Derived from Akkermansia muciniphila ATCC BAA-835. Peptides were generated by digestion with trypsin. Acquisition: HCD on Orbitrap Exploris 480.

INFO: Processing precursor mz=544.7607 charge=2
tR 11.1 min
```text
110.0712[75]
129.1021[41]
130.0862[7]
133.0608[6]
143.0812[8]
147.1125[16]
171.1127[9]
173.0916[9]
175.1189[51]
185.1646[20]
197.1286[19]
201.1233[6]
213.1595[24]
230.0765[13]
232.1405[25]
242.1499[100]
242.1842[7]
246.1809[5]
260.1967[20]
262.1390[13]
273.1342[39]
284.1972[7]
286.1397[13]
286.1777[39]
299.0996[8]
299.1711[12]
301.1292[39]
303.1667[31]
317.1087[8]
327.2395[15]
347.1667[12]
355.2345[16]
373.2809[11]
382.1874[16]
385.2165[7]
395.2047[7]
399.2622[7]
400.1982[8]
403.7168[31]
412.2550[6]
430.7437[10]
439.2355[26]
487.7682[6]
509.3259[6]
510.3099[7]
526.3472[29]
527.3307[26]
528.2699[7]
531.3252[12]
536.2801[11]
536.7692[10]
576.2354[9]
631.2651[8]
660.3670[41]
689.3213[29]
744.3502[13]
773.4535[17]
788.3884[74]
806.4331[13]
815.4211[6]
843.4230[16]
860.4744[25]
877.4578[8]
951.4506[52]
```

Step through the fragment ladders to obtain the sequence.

Precursor neutral mass is 1087.507 Da (m/z 544.7607, charge state 2+).

y-ion ladder, read starting at the C-terminus, from H2O plus a proton (19.018):
y1 175.1189: +156.1011 = R
y2 232.1405: +57.0216 = G
y3 347.1667: +115.0262 = D
y5 576.2354: +229.0687 = possibly D + N
y6 689.3213: +113.0859 = L/I
y7 788.3884: +99.0671 = V
y8 951.4506: +163.0622 = Y
Last y -> MH+ (whole peptide): 137.06 = H

b series, read from the N-terminus, starting from a proton (1.007):
b2 301.1292: +300.1219 = possibly H + Y, or N + W
b3 400.1982: +99.0690 = V

Together the steps give HYVL[gap 229.0687]DGR, with each open stretch written as its mass. Each L may be isoleucine.

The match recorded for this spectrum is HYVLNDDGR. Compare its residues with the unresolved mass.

ND weighs 229.070, for the gap of 229.0687.
Whole peptide: calculated 1087.505 Da, measured 1087.507.

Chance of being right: 99%
Fragment ions:
- imm. H, 110.0712
- y7, 788.3884
- y8, 951.4506
- y1, 175.1189
- b2, 301.1292
- a2, 273.1342
- y6, 689.3213
- y2, 232.1405
- b3-18, 382.1874
- y3, 347.1667
- y5, 576.2354
- b3, 400.1982